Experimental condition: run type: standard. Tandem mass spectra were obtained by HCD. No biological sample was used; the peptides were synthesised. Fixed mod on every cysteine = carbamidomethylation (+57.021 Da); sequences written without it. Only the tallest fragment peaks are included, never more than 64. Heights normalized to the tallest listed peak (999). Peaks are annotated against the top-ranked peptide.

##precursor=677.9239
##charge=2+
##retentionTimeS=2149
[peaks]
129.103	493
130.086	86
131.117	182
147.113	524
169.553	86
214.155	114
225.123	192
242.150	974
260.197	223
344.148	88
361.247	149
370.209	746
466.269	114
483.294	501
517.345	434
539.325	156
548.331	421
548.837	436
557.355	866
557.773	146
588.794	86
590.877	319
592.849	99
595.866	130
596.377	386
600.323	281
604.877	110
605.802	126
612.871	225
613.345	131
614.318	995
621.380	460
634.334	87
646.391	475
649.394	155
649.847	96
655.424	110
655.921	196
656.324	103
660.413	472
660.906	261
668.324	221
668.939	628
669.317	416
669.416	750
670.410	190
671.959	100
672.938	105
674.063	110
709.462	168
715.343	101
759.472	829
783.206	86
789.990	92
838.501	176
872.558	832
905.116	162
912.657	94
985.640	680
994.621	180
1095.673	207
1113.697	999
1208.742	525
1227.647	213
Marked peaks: 147.11 y1, 260.20 y2, 361.25 y3, 517.35 y4, 646.39 y5, 759.47 y6, 872.56 y7, 985.64 y8, 1113.70 y9, 557.36 y9++, 621.38 y10++, 242.15 b2, 370.21 b3, 483.29 b4, 596.38 b5, 709.46 b6, 838.50 b7, 994.62 b8, 548.33 b9++, 1208.74 b10, 604.88 b10++, 129.10 y1-H2O, 130.09 y1-NH3, 548.84 y9-NH3++, 612.87 y10-NH3++, 225.12 b2-NH3, 466.27 b4-NH3, 539.33 b9-H2O++, 595.87 b10-H2O++, 214.16 a2, 669.42 precursor-NH3++
Suggested sequence: LQQLLIERTLK, firm, 99%
Precursor error: -0.8 ppm
Measured neutral mass: 1353.833 Da
Order taken from the database: none